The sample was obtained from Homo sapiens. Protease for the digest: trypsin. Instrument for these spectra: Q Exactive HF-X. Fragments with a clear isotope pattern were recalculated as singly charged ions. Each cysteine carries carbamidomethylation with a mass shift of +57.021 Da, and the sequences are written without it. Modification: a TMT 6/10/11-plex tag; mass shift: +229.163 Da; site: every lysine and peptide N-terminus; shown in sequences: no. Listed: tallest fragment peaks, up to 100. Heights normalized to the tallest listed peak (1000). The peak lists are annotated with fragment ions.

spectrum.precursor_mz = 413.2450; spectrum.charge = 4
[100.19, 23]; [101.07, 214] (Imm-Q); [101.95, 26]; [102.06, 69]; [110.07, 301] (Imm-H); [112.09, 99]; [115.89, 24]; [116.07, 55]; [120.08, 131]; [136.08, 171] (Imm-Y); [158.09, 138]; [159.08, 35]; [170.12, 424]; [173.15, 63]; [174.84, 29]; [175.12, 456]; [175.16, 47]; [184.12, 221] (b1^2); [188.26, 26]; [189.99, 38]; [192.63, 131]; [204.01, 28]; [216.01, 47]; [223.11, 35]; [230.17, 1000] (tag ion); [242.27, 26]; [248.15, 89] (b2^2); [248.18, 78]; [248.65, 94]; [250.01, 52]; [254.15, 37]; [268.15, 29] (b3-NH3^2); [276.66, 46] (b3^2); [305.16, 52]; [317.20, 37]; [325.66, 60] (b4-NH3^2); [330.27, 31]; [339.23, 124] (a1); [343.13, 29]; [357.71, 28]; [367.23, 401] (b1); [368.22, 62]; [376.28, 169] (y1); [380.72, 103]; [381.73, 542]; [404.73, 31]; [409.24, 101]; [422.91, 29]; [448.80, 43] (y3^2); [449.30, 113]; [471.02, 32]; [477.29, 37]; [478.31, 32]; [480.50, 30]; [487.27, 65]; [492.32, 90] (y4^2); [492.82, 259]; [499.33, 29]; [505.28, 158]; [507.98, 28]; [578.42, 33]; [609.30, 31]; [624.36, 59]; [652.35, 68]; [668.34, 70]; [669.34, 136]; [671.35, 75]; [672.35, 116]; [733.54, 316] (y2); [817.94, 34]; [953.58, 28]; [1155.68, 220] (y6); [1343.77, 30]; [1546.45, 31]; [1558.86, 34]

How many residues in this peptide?
It has 8 residues.

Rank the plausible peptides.
1. HQGDSYKK (0.99)

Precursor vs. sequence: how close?
Calculation gives m/z 413.2449, hence an error of +0.2 ppm.